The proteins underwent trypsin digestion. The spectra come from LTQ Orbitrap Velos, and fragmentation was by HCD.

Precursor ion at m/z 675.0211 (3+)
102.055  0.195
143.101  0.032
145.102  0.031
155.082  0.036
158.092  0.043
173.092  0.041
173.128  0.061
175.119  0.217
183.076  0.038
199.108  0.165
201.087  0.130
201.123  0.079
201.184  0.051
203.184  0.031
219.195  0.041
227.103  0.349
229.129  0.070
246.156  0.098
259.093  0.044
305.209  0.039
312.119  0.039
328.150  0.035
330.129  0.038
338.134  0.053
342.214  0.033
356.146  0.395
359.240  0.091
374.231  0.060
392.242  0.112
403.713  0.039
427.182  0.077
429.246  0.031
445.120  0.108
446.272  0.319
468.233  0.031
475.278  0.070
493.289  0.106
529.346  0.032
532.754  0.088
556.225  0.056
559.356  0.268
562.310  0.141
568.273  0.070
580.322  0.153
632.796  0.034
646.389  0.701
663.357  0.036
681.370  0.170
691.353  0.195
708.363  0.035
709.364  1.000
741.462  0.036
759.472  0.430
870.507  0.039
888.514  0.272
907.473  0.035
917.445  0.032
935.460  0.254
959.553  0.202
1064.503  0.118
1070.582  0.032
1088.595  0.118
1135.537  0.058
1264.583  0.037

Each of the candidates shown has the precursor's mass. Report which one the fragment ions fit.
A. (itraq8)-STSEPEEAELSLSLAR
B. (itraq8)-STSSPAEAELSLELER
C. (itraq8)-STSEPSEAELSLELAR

The answer is (itraq8)-STSEPEEAELSLSLAR, option A. Matches (b and y ions) = 18 for A, 4 for B and 7 for C.

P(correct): 0.99
Ions assigned:
102.055 → immonium E
158.092 → y1-17
173.092 → internal EA-28
173.128 → internal LS-28
175.119 → y1
183.076 → internal EA-18
199.108 → internal EP-28
201.087 → internal EA
201.123 → internal LS
227.103 → internal EP
229.129 → y2-17
246.156 → y2
259.093 → internal EE
305.209 → cleaved tag
312.119 → internal EEA-18
330.129 → internal EEA
338.134 → internal EPE-18
342.214 → y3-17
356.146 → internal EPE
359.240 → y3
392.242 → b1
427.182 → internal PEEA
429.246 → y4-17
446.272 → y4
475.278 → b2-18
493.289 → b2
556.225 → internal PEEAE
559.356 → y5
562.310 → b3-18
580.322 → b3
646.389 → y6
681.370 → a4
691.353 → b4-18
709.364 → b4
741.462 → y7-18
759.472 → y7
870.507 → y8-18
888.514 → y8
907.473 → a6
917.445 → b6-18
935.460 → b6
959.553 → y9
1064.503 → b7
1070.582 → y10-18
1088.595 → y10
1135.537 → b8
1264.583 → b9